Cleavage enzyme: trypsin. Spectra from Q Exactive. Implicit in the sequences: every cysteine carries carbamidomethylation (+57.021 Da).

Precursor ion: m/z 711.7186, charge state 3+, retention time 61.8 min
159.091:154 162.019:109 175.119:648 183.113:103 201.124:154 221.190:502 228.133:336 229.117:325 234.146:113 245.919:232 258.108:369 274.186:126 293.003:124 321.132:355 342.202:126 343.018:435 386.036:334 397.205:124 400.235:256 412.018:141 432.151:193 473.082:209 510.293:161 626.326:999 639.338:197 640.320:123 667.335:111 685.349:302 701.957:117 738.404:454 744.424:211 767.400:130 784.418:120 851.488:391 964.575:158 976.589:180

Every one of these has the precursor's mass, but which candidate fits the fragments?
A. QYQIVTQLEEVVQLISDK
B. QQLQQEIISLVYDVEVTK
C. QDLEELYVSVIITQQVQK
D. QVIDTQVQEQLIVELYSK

Pick D, QVIDTQVQEQLIVELYSK. The b and y ion matches total 0 for A, 1 for B, 0 for C and 10 for D.

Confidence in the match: 99%
Fragment annotation: b2 = 228.133, y2 = 234.146, internal IVE = 342.202, y3 = 397.205, y4 = 510.293, y5 = 639.338, b6-18 = 667.335, b6 = 685.349, y6 = 738.404, b7-17 = 767.400, b7 = 784.418, y7 = 851.488, y8 = 964.575